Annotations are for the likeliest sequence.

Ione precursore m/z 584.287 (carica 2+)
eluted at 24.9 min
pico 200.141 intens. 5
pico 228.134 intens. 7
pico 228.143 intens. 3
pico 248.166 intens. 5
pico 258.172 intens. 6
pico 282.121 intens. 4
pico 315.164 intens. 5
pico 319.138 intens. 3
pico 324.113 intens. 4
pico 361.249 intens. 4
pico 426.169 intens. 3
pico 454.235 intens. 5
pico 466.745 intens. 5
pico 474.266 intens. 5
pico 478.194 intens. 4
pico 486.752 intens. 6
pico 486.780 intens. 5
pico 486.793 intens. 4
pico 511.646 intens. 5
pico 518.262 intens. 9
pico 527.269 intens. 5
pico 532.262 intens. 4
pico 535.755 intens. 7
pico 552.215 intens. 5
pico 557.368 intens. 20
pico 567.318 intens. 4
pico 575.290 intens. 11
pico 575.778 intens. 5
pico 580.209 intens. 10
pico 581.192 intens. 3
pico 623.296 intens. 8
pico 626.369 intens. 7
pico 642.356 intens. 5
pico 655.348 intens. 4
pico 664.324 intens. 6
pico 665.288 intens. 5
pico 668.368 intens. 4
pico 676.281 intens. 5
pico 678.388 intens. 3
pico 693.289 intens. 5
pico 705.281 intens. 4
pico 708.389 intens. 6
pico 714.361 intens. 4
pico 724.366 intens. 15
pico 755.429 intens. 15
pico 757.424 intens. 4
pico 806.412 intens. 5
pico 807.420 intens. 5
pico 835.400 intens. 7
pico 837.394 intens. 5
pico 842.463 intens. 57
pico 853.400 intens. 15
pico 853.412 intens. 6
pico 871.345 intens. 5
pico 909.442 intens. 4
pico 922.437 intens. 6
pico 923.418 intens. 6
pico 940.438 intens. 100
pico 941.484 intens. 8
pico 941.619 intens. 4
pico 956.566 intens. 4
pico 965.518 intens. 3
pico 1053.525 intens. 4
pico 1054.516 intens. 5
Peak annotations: 361.249 [y_3 +ITK]; 557.368 [y_5 +PV]; 724.366 [y_6 +S[Phospho]]; 853.412 [y_7 +E]; 940.438 [y_8 +S]; 1053.525 [y_9 +L]; 527.269 [y_9^2]; 228.134 [b_2 +NL]; 315.164 [b_3 +S]; 755.429 [y_7-98]; 835.400 [y_7-18]; 842.463 [y_8-98]; 922.437 [y_8-18]; 923.418 [y_8-17]; 518.262 [y_9-18^2]; 200.141 [a_2]; 575.290 [prec-18^2]; 575.778 [prec-17^2]
Top hit: NLSES[Phospho]PVITK
Posterior probability: 0.99
Calculated monoisotopic mass: 1166.5584 Da; Explained intensity: 55%; Bond coverage: 6 of 9; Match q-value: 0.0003; From protein: Nucleosome-remodeling factor subunit BPTF (BPTF, Q12830); Neutral mass: 1166.559 Da; Order not shown by the fragments: P6-V7, I8-K10

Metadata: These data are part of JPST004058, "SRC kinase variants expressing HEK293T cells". The origin of the sample is Homo sapiens. Sample details: strain: HEK293T; material: cell lysate; extract: TiO2 phosphopeptide enrichment. Protease: trypsin.